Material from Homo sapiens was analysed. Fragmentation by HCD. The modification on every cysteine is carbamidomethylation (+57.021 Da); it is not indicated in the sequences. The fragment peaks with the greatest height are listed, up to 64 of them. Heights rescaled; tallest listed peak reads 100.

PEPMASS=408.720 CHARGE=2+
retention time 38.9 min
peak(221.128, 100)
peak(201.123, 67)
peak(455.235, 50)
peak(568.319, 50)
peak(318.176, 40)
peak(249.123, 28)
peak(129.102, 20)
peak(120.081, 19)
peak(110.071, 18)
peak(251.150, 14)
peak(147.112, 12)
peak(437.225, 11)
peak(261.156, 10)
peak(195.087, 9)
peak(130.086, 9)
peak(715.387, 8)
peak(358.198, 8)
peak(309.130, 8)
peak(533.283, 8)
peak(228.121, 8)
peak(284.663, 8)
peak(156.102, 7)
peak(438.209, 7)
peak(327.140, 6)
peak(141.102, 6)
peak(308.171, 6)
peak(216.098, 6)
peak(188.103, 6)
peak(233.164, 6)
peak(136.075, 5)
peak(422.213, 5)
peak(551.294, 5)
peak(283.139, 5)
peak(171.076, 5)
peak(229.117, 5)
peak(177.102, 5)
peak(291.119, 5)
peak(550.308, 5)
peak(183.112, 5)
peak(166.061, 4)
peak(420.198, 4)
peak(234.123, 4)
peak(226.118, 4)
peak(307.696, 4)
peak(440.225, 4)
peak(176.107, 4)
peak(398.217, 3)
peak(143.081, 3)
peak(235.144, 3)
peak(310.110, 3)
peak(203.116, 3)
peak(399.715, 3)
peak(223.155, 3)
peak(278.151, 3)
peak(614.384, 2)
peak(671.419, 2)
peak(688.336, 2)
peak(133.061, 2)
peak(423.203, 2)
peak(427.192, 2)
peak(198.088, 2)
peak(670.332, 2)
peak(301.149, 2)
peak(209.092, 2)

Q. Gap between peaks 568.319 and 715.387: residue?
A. Difference 147.068, in line with phenylalanine (F) (residue mass 147.068).

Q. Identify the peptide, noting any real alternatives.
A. TFIHGNK
Confidence in the match: high

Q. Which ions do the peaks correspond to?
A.
| m/z | ion |
|---|---|
| 221.128 | a2 |
| 455.235 | y4 |
| 568.319 | y5 |
| 318.176 | y3 |
| 249.123 | b2 |
| 129.102 | y1-H2O |
| 120.081 | Imm-F |
| 110.071 | Imm-H |
| 251.150 | IH internal |
| 147.112 | y1 |
| 437.225 | y4-H2O |
| 261.156 | y2 |
| 195.087 | HG internal |
| 130.086 | y1-NH3 |
| 715.387 | y6 |
| 358.198 | y6++ |
| 309.130 | HGN internal |
| 228.121 | y4++ |
| 284.663 | y5++ |
| 438.209 | y4-NH3 |
| 308.171 | IHG internal |
| 422.213 | IHGN internal |
| 551.294 | y5-NH3 |
| 398.217 | FIH internal |
| 399.715 | precursor-H2O++ |
| 223.155 | IH-CO internal |
| 670.332 | b6 |
| 301.149 | y3-NH3 |